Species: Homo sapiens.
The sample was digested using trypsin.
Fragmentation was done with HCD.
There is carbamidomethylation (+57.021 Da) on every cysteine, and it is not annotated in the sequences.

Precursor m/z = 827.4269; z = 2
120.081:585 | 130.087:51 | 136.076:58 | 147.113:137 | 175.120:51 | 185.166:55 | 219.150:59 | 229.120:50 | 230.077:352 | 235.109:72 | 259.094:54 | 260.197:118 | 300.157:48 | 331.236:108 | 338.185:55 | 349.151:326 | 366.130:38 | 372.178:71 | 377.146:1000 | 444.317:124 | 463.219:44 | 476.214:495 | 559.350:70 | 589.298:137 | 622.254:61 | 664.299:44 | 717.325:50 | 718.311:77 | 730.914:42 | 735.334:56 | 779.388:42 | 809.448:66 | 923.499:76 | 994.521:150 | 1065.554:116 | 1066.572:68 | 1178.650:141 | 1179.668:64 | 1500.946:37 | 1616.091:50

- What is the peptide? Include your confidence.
  (carb)-ADFVLAANSYDLAIK
Estimated probability: 99%

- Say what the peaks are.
  120.081 Imm-F, 130.087 y1-NH3, 136.076 Imm-Y, 147.113 y1, 229.120 int(DL), 230.077 b2, 260.197 y2, 300.157 int(DLA), 331.236 y3, 349.151 a3, 366.130 int(SYD), 377.146 b3, 444.317 y4, 463.219 int(YDLA), 476.214 b4, 559.350 y5, 589.298 b5, 809.448 y7, 994.521 y9, 1065.554 y10, 1178.650 y11

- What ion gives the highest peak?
  Ion: b3. m/z: 377.146. Corresponds to the first 3 residues (ADF), charge 1+.

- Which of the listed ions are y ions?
  y1, y2, y3, y4, y5, y7, y9, y10 and y11.